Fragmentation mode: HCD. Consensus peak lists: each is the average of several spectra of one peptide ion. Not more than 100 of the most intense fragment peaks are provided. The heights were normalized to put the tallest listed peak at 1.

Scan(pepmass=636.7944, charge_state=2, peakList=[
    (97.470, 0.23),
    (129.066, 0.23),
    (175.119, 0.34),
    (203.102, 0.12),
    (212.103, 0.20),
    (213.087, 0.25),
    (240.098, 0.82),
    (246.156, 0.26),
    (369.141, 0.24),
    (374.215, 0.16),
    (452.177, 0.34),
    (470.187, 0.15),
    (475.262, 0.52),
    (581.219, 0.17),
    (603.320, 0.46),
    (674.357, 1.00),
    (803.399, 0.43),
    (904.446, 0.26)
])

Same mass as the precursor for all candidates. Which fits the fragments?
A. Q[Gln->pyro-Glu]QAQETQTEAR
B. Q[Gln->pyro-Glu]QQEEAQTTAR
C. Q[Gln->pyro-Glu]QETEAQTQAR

C fits best. Matched b and y ions by option: 3 for A, 3 for B and 11 for C.

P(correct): 99%
Peak labels: 175.119: y1 | 212.103: a2 | 240.098: b2 | 246.156: y2 | 369.141: b3 | 374.215: y3 | 452.177: b4-H2O | 470.187: b4 | 475.262: y4 | 581.219: b5-H2O | 603.320: y5 | 674.357: y6 | 803.399: y7 | 904.446: y8